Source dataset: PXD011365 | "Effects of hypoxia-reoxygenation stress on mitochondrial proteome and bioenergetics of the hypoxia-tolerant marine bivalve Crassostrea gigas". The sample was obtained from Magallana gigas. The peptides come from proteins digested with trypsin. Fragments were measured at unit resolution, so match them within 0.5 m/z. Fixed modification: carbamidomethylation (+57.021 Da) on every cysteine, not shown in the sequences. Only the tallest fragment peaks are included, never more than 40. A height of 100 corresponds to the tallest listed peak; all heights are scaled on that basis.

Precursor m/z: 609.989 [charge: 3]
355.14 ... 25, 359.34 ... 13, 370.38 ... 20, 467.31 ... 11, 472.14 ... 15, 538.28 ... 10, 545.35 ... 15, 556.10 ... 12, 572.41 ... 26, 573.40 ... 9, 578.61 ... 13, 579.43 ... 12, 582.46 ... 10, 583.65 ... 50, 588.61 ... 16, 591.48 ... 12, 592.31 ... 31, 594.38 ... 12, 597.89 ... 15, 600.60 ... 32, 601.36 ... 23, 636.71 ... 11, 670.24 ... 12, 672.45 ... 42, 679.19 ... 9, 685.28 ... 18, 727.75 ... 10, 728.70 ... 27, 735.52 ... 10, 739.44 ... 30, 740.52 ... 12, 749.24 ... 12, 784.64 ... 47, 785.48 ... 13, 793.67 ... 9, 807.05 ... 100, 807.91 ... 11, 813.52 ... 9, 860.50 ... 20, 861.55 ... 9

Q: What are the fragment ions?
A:
- 359.34: y(3)+ +ALR
- 739.44: y(7)+
- 370.38: y(7)++
- 572.41: y(10)++ +QEM(ox)
- 636.71: y(11)++ +E
- 672.45: y(12)++ +A
- 793.67: y(14)++ +EI
- 556.10: b(5)+
- 685.28: b(6)+ +E
- 813.52: b(7)+ +Q
- 545.35: b(9)++ +EM(ox)
- 735.52: b(13)++
- 467.31: b(4)-H2O+
- 538.28: b(5)-H2O+
- 472.14: y(4)+ or b(8)++
- 740.52: y(7)+ isotope

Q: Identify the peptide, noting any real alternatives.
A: EIEIAEQEM(ox)PGLIALR
Confidence: secure, 99%
Close rivals: n/a

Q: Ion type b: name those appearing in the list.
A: b5, b6, b7, b9 and b13.

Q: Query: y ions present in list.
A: y3, y7, y10, y11, y12 and y14.

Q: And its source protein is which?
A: Adenosylhomocysteinase (A0A8W8LLR5), residues 120 to 135; number of other genes with the same peptide: 5.